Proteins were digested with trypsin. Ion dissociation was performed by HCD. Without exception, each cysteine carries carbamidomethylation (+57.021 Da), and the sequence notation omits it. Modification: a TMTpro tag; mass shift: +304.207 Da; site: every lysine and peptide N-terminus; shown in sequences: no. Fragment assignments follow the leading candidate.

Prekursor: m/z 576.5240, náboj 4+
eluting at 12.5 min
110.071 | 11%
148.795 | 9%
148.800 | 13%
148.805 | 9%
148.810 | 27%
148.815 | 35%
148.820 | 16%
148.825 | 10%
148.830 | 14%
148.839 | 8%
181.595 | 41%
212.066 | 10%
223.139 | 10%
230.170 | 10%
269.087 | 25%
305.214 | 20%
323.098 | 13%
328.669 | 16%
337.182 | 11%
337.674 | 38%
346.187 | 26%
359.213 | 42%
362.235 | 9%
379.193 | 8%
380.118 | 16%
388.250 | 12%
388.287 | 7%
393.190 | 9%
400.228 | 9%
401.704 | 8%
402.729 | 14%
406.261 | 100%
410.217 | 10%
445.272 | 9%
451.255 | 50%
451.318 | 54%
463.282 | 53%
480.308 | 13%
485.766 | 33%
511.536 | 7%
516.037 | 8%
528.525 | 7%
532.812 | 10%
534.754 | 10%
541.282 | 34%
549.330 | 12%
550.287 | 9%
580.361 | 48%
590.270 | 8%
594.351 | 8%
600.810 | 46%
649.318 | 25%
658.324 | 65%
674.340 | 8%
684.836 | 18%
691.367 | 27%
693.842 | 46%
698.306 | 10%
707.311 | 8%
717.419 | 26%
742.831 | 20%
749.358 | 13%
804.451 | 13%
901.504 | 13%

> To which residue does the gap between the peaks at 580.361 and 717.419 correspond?
The peaks are 137.058 apart, matching histidine (H) with residue mass 137.059.

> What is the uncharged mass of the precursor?
Evaluating 4 × (m/z − 1.00728) gives 2302.067 Da.

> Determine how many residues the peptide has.
Residues: 15.

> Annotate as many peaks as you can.
451.318 (y1 +K), 580.361 (y2 +E), 717.419 (y3 +H), 359.213 (y3^2), 804.451 (y4 +S), 402.729 (y4^2), 901.504 (y5 +P), 451.255 (y5^2), 534.754 (y6^2 +S[+79.9663]), 707.311 (y9^2 +DTE), 742.831 (y10^2 +A), 406.261 (b1 +T), 463.282 (b2 +G), 691.367 (b4 +NN), 485.766 (y6-98^2), 550.287 (y7-98^2), 590.270 (y7-18^2), 600.810 (y8-98^2), 658.324 (y9-98^2), 698.306 (y9-18^2), 693.842 (y10-98^2), 445.272 (b2-18), 674.340 (b4-17), 549.330 (a3), 110.071 (H immonium), 305.214 (tag ion)

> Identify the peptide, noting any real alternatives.
1. TGNNQADTES[+79.9663]PSHEK [99%]

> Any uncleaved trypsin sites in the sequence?
No missed cleavages.